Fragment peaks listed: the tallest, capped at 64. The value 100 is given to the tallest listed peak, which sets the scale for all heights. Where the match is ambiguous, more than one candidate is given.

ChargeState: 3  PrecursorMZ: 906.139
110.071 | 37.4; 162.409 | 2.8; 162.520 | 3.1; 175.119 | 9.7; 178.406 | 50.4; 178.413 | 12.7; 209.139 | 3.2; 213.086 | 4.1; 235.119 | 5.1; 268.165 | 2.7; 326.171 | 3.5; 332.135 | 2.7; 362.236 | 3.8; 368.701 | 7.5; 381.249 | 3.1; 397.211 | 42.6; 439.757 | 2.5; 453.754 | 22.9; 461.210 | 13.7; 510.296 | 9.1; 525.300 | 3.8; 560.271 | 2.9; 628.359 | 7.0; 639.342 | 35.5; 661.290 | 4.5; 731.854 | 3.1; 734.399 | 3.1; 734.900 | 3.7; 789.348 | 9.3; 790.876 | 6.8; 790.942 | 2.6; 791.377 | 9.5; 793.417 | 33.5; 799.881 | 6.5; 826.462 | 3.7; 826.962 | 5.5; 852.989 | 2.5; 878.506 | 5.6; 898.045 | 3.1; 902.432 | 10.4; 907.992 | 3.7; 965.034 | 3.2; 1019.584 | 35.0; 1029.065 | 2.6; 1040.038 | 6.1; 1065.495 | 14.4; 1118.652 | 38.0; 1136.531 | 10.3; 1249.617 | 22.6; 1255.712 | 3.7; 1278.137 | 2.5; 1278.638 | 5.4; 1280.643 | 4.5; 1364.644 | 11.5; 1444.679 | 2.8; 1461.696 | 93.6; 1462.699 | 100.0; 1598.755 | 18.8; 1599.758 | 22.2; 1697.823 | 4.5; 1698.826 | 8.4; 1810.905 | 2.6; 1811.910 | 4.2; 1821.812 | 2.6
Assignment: (+304.21)-GYNPGLLVHPDLAYLQAEGGGDR
Reliability: firm
Mods: a TMTpro tag on the N-terminus
Explained intensity: 76%
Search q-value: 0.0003
Species: Homo sapiens
Fragment annotation:
- 1462.699: y14 13C
- 1461.696: y14
- 1118.652: b8
- 110.071: Imm-H
- 639.342: b3
- 1019.584: b7
- 793.417: b5
- 1249.617: y12
- 1599.758: y15 13C
- 1598.755: y15
- 1065.495: y10
- 461.210: y5
- 1364.644: y13
- 902.432: y9
- 1136.531: y11
- 175.119: y1
- 791.377: y15-H2O 2+ 13C
- 789.348: y8
- 1698.826: y16 13C
- 628.359: b9 2+
- 790.876: y15-H2O 2+
- 799.881: y15 2+
- 826.962: b13 2+ 13C
- 235.119: HP internal
- 661.290: y7
- 1697.823: y16
- 1811.910: y17 13C
- 213.086: PD internal
- 525.300: b2
- 362.236: b1
- 734.900: b11 2+ 13C
- 1255.712: b9
- 907.992: b14 2+
- 826.462: b13 2+
- 326.171: PDL internal
- 381.249: PGLL internal
- 734.399: b11 2+
- 560.271: PDLAY internal
- 1444.679: y14-NH3
- 268.165: PGL internal
- 790.942: b12 2+
- 1810.905: y17

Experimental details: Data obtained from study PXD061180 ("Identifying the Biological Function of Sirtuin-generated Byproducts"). Sampled organism(s): Homo sapiens. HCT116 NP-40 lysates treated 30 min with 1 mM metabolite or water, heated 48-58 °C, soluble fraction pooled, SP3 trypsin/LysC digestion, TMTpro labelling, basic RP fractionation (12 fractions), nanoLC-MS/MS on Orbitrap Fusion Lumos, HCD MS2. Sample conditions: strain: HCT116; material: cell lysate; extract: soluble fraction after 48-58 °C heat gradient; multiplexed treatments: water control, O-acetyl-ADP-ribose, ADP-ribose, nicotinamide, NAD, AMP (1 mM each). The digest was prepared with trypsin. Setup: Orbitrap Fusion Lumos, HCD.